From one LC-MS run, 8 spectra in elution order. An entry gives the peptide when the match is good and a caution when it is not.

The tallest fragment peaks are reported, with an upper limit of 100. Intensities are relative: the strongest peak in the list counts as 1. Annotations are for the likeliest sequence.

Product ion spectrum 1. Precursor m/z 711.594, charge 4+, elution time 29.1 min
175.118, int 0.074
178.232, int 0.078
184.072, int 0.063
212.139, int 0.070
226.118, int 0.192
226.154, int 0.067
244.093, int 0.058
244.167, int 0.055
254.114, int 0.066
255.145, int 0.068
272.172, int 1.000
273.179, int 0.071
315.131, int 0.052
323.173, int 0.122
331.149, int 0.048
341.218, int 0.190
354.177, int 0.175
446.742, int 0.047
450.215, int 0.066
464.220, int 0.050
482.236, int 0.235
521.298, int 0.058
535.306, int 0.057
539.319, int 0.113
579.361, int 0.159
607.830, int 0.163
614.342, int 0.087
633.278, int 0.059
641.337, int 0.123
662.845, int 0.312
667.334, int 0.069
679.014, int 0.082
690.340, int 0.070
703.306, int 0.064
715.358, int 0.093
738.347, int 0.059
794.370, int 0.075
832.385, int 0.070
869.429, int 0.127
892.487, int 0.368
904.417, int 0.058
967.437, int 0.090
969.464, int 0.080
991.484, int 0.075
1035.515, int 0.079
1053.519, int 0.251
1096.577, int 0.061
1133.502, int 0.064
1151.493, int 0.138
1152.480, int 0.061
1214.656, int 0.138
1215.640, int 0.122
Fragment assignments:
184.072  b3-H3PO4+
226.154  y2-H2O+
244.167  y2+
323.173  internal QPP
341.218  y3+
354.177  b5-H3PO4+
446.742  y8++
482.236  b6-H3PO4+
539.319  y5+
607.830  y11++
794.370  b9-H3PO4+
892.487  y8+
1214.656  y11+
Possible identities:
1. GS(ph)GVAQSPQQQPQQQPPQPQQPTPPK, probability 0.80
2. GSGVAQS(ph)PQQQPQQQPPQPQQPTPPK, probability 0.10

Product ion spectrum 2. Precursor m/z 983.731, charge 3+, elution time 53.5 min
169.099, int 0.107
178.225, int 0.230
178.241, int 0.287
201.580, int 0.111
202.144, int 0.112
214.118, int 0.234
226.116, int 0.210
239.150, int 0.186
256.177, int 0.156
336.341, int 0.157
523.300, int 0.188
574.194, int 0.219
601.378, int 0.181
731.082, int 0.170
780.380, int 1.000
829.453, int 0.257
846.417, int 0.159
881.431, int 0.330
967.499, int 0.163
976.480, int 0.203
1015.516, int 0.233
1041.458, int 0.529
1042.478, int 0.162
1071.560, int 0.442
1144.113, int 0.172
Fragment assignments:
239.150  b2-NH3+
256.177  b2+
523.300  y5+
780.380  y7+
829.453  b7+
881.431  y8+
1015.516  b9+
1041.458  y9+
Possible identities:
1. VRPYIAEGES(ph)DTDS(ph)DLC(cam)TPC(cam)GPPPR, probability 0.40
2. VRPYIAEGESDT(ph)DS(ph)DLC(cam)TPC(cam)GPPPR, probability 0.25
3. VRPYIAEGES(ph)DT(ph)DSDLC(cam)TPC(cam)GPPPR, probability 0.20

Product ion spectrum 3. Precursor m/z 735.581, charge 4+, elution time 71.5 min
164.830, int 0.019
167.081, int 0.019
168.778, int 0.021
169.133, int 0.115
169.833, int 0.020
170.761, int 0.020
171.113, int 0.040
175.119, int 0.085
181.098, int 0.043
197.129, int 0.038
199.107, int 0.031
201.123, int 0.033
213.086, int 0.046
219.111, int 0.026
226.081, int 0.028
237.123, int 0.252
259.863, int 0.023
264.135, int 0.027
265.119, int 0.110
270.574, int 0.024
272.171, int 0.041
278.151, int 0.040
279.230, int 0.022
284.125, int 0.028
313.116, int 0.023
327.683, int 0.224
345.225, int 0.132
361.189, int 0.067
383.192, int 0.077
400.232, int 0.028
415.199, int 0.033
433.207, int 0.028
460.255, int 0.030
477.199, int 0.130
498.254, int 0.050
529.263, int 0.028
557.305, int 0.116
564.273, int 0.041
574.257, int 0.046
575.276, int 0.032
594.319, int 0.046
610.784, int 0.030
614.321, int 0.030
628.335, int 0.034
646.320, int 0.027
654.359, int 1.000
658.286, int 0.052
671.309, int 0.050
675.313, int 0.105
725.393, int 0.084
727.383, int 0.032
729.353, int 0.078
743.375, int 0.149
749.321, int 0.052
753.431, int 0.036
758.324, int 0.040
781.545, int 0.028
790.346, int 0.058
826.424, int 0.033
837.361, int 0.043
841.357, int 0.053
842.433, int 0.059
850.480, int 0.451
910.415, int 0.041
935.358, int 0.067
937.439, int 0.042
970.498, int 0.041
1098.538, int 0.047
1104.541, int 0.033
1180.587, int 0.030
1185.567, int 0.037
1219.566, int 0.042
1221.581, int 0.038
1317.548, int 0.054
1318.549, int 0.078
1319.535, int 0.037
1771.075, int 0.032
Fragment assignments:
169.133  internal PV-CO
171.113  internal GL
175.119  y1+
181.098  internal PT-H2O
197.129  internal PV
199.107  internal PT
213.086  internal DP
237.123  a2+
265.119  b2+
284.125  internal PDA
327.683  y6++
345.225  y3+
383.192  internal PGLD
433.207  internal PTFS
460.255  y4+
477.199  b4-H3PO4+
557.305  y5+
574.257  b5-H3PO4+
654.359  y6+
671.309  b6-H3PO4+
675.313  internal PTFSNQ
753.431  y7+
850.480  y8+
935.358  b8-H3PO4+
1317.548  b12-H3PO4+
1318.549  b12-H3PO4+ 13C
Possible identities:
1. TYET(ph)PPPS(ph)PGLDPTFSNQPVPPDAVR, probability 0.95

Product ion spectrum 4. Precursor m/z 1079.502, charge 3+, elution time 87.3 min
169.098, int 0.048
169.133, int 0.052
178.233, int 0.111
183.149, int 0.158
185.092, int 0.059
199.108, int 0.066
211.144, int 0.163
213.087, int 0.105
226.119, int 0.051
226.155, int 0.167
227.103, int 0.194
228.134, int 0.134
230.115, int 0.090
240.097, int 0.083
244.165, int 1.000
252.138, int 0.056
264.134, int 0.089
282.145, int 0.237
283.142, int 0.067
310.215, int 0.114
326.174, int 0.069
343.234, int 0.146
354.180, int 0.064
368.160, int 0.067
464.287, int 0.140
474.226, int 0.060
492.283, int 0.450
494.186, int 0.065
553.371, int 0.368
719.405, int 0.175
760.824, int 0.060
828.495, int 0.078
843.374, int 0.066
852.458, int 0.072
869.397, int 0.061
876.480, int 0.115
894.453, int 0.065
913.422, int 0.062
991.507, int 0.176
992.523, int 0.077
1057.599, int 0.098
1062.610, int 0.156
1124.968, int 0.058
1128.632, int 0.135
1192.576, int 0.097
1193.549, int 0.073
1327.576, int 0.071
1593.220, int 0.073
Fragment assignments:
226.155  y2-H2O+
228.134  b2+
244.165  y2+
264.134  internal PPS-H2O
282.145  internal PPS
343.234  y3+
492.283  internal PPSPL
553.371  y5+
719.405  b7+
828.495  y7+
869.397  y15++
1057.599  y9+
1128.632  y10+
Possible identities:
1. VQPPSPLPS(ph)SIDSNSS(ph)PEEATQFQPIVPK, probability 0.15
2. VQPPSPLPSS(ph)IDSNSS(ph)PEEATQFQPIVPK, probability 0.15
3. VQPPSPLPSSIDSNS(ph)S(ph)PEEATQFQPIVPK, probability 0.15
4. VQPPSPLPSSIDS(ph)NSS(ph)PEEATQFQPIVPK, probability 0.15
5. something else, probability 0.40

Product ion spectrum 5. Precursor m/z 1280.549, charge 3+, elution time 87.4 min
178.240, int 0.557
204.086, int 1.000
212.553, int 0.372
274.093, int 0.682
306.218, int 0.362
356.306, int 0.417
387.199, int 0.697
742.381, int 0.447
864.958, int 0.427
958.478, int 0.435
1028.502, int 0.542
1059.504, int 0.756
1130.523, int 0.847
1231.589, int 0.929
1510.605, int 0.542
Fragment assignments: no ion series assigned
Possible identities: unassigned

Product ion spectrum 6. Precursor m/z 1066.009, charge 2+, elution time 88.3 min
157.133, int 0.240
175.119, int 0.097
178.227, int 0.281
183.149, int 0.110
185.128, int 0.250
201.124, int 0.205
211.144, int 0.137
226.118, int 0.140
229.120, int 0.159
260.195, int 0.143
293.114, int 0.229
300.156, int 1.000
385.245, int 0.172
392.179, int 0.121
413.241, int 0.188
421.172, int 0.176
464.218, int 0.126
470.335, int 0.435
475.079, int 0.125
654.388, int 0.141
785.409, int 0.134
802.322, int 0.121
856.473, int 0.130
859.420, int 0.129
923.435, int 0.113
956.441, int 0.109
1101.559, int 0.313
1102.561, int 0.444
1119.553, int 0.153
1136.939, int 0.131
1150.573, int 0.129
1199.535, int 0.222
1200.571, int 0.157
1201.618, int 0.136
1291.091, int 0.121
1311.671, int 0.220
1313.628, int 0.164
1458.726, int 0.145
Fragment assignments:
157.133  a2+
183.149  internal PL-CO
185.128  b2+
201.124  internal ID-CO
211.144  internal PL
229.120  internal ID
260.195  y2+
293.114  internal YE
300.156  b3+
385.245  a4+
392.179  internal DIY
413.241  b4+
421.172  internal YEQ
470.335  y4+
654.388  y6-H3PO4+
856.473  y8-H3PO4+
1101.559  y11-H3PO4+
1199.535  y11+
Possible identities:
1. AIDIYEQVGTSAMDS(ph)PLLK, probability 0.98

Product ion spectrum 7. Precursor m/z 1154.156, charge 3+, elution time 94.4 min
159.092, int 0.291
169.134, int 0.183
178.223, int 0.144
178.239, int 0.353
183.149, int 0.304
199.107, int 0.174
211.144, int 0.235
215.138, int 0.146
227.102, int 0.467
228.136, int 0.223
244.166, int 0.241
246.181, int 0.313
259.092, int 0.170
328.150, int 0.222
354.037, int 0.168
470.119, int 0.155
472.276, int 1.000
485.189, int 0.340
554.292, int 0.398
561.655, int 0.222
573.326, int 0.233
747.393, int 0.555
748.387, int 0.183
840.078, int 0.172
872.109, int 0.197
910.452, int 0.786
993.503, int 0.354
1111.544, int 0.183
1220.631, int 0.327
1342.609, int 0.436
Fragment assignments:
246.181  y2+
328.150  internal PET
472.276  y4+
573.326  y5+
747.393  y7+
910.452  y8+
Possible identities:
1. IGFPETAEEELEEIAS(ph)ENSDS(ph)IYSSTPEVK, probability 0.15
2. IGFPETAEEELEEIASENS(ph)DS(ph)IYSSTPEVK, probability 0.15
3. IGFPETAEEELEEIAS(ph)ENS(ph)DSIYSSTPEVK, probability 0.10
4. IGFPET(ph)AEEELEEIASENSDS(ph)IYSSTPEVK, probability 0.10
5. something else, probability 0.50

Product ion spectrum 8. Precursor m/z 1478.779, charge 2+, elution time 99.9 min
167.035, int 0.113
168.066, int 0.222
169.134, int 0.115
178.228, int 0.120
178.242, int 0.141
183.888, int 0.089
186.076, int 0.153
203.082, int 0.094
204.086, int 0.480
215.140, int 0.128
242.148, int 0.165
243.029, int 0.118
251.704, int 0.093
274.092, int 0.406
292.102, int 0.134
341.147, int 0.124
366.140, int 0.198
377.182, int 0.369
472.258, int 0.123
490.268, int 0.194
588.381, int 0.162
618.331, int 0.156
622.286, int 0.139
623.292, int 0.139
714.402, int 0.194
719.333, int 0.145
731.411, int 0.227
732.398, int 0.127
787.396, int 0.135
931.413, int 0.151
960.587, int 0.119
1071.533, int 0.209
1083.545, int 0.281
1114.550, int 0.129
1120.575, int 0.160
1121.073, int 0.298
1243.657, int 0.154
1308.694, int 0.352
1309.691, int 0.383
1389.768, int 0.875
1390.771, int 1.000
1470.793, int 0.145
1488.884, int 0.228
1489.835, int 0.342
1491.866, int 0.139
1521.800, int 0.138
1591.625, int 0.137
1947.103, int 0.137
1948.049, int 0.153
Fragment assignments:
377.182  b3+
472.258  b4-H2O+
490.268  b4+
588.381  y5+
618.331  b5+
731.411  b6+
960.587  y9+
1389.768  y13+
1390.771  y13+ 13C
Possible identities:
1. TFQLQLLS(ph)PSSSVVPAFNTGTITQVIK, probability 0.40
2. TFQLQLLSPSSS(ph)VVPAFNTGTITQVIK, probability 0.25
3. TFQLQLLSPSS(ph)SVVPAFNTGTITQVIK, probability 0.15
4. TFQLQLLSPS(ph)SSVVPAFNTGTITQVIK, probability 0.10

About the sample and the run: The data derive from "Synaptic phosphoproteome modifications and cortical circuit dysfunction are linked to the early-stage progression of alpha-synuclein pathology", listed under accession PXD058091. Organism(s): Mus musculus. Experimental condition: strain: C57; material: sensorimotor cortex homogenate; treatment: alpha-synuclein preformed fibrils; time: 3 months post-injection; extract: phosphopeptide enrichment (PolyMAC). The peptides result from digestion with trypsin. Fragment spectra were generated by HCD and measured on Orbitrap Fusion Lumos.